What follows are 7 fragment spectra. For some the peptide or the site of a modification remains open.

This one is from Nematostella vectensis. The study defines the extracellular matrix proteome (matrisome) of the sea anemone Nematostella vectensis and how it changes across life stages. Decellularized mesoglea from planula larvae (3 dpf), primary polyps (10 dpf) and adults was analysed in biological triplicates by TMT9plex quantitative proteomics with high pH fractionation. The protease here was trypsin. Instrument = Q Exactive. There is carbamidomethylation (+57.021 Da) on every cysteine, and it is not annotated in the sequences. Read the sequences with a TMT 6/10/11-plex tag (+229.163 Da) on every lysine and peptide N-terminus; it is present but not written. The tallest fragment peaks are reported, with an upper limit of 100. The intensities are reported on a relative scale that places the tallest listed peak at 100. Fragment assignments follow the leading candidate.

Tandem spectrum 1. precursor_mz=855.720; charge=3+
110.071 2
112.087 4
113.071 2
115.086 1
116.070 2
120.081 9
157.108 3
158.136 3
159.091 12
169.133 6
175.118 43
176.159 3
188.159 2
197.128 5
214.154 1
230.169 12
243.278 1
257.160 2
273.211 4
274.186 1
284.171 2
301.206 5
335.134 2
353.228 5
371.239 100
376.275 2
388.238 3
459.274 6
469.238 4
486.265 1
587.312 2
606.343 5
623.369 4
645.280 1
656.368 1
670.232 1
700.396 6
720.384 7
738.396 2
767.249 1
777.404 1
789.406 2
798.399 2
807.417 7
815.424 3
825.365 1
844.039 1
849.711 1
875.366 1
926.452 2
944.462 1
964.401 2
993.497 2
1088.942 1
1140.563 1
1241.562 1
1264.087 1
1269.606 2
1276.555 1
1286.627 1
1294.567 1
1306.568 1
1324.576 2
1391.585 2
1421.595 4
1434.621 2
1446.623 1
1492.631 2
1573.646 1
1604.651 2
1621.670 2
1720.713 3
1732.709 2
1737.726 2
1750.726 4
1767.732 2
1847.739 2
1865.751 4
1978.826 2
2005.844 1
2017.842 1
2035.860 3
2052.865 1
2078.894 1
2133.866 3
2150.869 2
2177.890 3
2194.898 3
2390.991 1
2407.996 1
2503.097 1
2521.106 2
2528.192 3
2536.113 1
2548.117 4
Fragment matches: no assignments
Best candidate: not identified

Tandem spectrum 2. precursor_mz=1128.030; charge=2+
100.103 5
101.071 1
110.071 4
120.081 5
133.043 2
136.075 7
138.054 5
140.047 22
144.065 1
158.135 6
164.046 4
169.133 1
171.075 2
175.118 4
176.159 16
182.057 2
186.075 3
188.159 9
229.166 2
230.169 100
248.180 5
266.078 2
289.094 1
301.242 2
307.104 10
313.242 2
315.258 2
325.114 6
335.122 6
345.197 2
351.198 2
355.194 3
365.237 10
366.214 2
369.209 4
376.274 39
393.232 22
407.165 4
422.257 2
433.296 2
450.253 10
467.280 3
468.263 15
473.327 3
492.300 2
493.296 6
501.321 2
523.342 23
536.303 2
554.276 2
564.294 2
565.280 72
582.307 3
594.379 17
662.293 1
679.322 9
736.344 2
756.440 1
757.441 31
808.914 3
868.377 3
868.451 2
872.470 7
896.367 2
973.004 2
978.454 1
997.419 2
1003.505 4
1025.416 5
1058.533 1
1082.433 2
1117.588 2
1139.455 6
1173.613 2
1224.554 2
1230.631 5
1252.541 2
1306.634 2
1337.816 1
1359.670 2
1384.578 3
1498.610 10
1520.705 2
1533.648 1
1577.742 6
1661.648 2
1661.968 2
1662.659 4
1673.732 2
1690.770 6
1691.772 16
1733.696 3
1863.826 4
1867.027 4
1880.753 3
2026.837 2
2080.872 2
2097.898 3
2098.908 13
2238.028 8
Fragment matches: 230.169 -> cleaved tag, 565.280 -> b3, 376.274 -> y1, 757.441 -> y4, 523.342 -> y2, 393.232 -> b1, 594.379 -> y3, 450.253 -> b2, 365.237 -> a1, 1498.610 -> b12, 679.322 -> b4, 136.075 -> immonium Y, 872.470 -> y5, 1690.770 -> y13, 1139.455 -> b9, 120.081 -> immonium F, 1025.416 -> b7, 1230.631 -> y9, 1003.505 -> y6, 868.377 -> a6, 997.419 -> a7, 1673.732 -> y13-NH3, 133.043 -> immonium C(cam), 896.367 -> b6, 736.344 -> b5, 422.257 -> a2, 1252.541 -> b10, 1173.613 -> y8, 1224.554 -> a10, 1082.433 -> b8, 1359.670 -> y10, 662.293 -> b4-NH3
Best candidate: YGN(deam)NGCEGGLMDYAFK
Estimated probability: 95%
Protein match: Cathepsin L (NEMVEDRAFT_v1g180651, A7RPY5)
Position in protein: 168-183

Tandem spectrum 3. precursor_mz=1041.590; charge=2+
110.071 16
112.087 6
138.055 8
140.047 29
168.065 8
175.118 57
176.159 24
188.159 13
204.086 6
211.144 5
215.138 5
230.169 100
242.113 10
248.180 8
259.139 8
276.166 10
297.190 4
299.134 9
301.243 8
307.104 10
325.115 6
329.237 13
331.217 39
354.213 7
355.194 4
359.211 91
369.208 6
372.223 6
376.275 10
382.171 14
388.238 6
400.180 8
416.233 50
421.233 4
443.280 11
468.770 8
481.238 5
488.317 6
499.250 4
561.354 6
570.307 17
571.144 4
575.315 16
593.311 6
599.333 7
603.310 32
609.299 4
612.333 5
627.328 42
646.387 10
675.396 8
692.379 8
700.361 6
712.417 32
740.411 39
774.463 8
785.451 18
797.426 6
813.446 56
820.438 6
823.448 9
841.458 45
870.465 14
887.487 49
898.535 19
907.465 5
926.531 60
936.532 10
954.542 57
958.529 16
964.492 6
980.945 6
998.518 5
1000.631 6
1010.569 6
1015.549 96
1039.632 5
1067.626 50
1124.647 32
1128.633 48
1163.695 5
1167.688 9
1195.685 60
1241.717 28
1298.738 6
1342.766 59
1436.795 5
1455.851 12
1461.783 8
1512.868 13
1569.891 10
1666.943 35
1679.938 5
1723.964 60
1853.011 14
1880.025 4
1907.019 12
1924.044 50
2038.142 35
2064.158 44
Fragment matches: 230.169 -> cleaved tag, 1015.549 -> y10, 359.211 -> b1, 1723.964 -> y18, 1195.685 -> b11, 1342.766 -> y13, 954.542 -> b8, 175.118 -> y1, 1067.626 -> b9, 416.233 -> b2, 887.487 -> y8, 1128.633 -> y11, 841.458 -> b7, 627.328 -> b5, 740.411 -> b6, 331.217 -> a1, 1666.943 -> y17, 712.417 -> a6, 1124.647 -> b10, 1241.717 -> y12, 785.451 -> y16²⁺, 570.307 -> b4, 958.529 -> y9, 870.465 -> y8-NH3, 1512.868 -> y15, 1455.851 -> y14, 936.532 -> b8-H2O, 646.387 -> y6, 276.166 -> y2, 242.113 -> internal-P(ox)Q, 1569.891 -> y16, 823.448 -> b7-H2O, 299.134 -> internal-P(ox)QG, 1167.688 -> a11, 259.139 -> y2-NH3, 400.180 -> internal-P(ox)QGT, 599.333 -> a5, 112.087 -> immonium R-NH3, 488.317 -> y4, 372.223 -> y3-NH3, 388.238 -> a2, 998.518 -> y10-NH3, 1436.795 -> b13, 1039.632 -> a9, 612.333 -> internal-P(ox)QGTVL, 215.138 -> internal-IT, 499.250 -> internal-P(ox)QGTV, 355.194 -> internal-IGAP(ox)
Best candidate: EGPGGITLIGAP(ox)QGTVLTR
Estimated probability: 75%
Next best: something else (confidence 25%)

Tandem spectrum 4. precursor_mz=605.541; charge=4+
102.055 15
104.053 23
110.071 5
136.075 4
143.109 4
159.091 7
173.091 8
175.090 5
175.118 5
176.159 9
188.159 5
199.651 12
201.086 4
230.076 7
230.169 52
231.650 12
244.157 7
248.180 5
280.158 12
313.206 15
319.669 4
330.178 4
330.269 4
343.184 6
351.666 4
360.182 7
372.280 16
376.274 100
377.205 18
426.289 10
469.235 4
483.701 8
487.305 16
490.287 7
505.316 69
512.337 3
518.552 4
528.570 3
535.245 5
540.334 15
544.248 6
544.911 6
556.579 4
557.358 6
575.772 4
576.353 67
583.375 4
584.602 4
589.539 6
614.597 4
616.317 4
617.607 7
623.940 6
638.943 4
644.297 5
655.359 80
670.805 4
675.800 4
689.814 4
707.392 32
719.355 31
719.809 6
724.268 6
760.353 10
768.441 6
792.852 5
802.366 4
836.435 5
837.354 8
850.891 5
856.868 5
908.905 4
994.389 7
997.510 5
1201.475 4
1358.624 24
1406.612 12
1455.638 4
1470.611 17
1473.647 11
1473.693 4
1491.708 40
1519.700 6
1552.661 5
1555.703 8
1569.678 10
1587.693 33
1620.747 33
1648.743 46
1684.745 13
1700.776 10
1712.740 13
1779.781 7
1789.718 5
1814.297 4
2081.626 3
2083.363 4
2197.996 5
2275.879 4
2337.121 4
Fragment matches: no assignments
Best candidate: unidentified

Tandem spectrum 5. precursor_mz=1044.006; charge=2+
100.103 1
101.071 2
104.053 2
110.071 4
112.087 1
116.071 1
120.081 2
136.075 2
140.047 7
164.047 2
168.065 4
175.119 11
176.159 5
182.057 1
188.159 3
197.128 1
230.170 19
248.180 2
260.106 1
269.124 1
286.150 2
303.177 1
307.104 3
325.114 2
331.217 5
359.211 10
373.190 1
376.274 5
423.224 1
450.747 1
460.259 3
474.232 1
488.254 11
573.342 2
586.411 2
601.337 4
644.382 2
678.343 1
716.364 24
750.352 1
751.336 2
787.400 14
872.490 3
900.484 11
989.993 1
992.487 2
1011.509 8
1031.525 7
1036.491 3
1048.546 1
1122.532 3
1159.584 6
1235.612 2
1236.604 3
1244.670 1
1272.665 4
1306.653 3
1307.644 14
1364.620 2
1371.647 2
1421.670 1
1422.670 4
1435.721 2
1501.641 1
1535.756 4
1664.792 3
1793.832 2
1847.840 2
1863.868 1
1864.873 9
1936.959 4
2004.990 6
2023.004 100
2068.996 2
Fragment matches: 716.364 -> b4, 230.170 -> cleaved tag, 787.400 -> b5, 1307.644 -> y11-CH4SO, 488.254 -> b2, 900.484 -> b6, 175.119 -> y1, 359.211 -> b1, 1031.525 -> b7, 1159.584 -> b8, 331.217 -> a1, 601.337 -> b3, 1272.665 -> b9, 1535.756 -> y13-CH4SO, 1422.670 -> y12-CH4SO, 1664.792 -> y14-CH4SO, 460.259 -> a2, 1236.604 -> y10-CH4SO, 872.490 -> a6, 136.075 -> immonium Y, 751.336 -> y6-CH4SO, 286.150 -> y2-NH3, 101.071 -> immonium Q, 104.053 -> immonium M, 1435.721 -> b10, 1371.647 -> y11, 573.342 -> a3, 373.190 -> internal-IMQ, 112.087 -> immonium R-NH3, 303.177 -> y2, 1244.670 -> a9
Best candidate: EELDAIMQIYN(deam)SM(ox)QR
Estimated probability: 80%
Next best: EELDAIMQIYNSM(ox)QR as its M+1 isotope (confidence 15%)
Protein match: Fibrillar collagen NC1 domain-containing protein (NEMVEDRAFT_v1g240903, A7RV65)
Position in protein: 115-129

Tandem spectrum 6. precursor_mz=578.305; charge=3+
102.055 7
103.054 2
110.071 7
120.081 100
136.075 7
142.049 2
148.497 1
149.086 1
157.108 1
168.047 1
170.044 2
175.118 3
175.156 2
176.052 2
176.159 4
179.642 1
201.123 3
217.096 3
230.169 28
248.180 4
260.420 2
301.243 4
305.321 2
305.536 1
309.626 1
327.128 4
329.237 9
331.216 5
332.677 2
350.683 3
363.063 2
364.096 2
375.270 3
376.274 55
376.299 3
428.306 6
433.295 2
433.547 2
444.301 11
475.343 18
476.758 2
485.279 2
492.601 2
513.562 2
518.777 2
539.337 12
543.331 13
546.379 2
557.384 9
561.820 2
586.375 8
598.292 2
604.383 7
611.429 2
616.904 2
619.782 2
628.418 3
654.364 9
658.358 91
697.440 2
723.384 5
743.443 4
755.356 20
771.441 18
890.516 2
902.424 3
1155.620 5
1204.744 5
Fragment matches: 120.081 -> immonium F, 658.358 -> b4, 376.274 -> y1, 230.169 -> cleaved tag, 771.441 -> b5, 543.331 -> b3, 539.337 -> y2, 654.364 -> y3, 329.237 -> b1, 136.075 -> immonium Y, 428.306 -> b2, 301.243 -> a1, 743.443 -> a5
Best candidate: VVDDIFCDYK as its M+1 isotope
Estimated probability: 99%
Protein match: PLAC domain-containing protein (NEMVEDRAFT_v1g99266, A7RZX8)
Position in protein: 279-288

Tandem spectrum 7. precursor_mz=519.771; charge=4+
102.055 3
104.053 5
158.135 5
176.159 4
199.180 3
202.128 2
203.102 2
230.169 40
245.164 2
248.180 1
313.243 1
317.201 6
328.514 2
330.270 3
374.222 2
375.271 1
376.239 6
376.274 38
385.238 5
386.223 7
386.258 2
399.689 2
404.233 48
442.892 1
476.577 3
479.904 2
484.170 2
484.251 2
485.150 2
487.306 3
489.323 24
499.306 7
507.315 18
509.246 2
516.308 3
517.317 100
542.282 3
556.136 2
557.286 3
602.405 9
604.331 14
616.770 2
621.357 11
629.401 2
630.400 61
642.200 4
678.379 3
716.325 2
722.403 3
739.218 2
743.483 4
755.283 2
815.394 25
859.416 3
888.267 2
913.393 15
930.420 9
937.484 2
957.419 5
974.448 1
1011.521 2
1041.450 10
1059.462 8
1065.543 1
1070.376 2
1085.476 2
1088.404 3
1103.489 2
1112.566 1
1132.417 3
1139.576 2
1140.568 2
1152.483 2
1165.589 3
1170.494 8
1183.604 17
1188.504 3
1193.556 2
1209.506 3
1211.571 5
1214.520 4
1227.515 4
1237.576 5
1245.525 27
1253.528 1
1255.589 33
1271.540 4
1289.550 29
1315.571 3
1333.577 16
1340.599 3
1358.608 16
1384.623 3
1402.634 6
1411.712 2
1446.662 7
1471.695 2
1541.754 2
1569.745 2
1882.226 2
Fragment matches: 517.317 -> b3, 630.400 -> b4, 404.233 -> b2, 230.169 -> cleaved tag, 376.274 -> y1, 1255.589 -> b9, 489.323 -> a3, 507.315 -> y2, 1333.577 -> y9, 604.331 -> y3-NH3, 621.357 -> y3, 602.405 -> a4, 1446.662 -> y10, 499.306 -> b3-H2O, 386.223 -> b2-H2O, 376.239 -> a2, 317.201 -> b1, 1237.576 -> b9-H2O, 104.053 -> immonium M, 743.483 -> b5, 1214.520 -> y8-H2O, 102.055 -> immonium E, 1315.571 -> y9-H2O, 722.403 -> y4, 1140.568 -> b8, 1569.745 -> b12, 1541.754 -> a12, 616.770 -> y8²⁺, 1011.521 -> b7, 1112.566 -> a8, 1065.543 -> y7
Best candidate: SSLLITEEDVTNMK plus a calcium ion in place of two protons (+37.947 Da), site not determined
Estimated probability: 90%
Protein match: Spectrin beta chain (NEMVEDRAFT_v1g165235, A7S1C0)
Position in protein: 951-964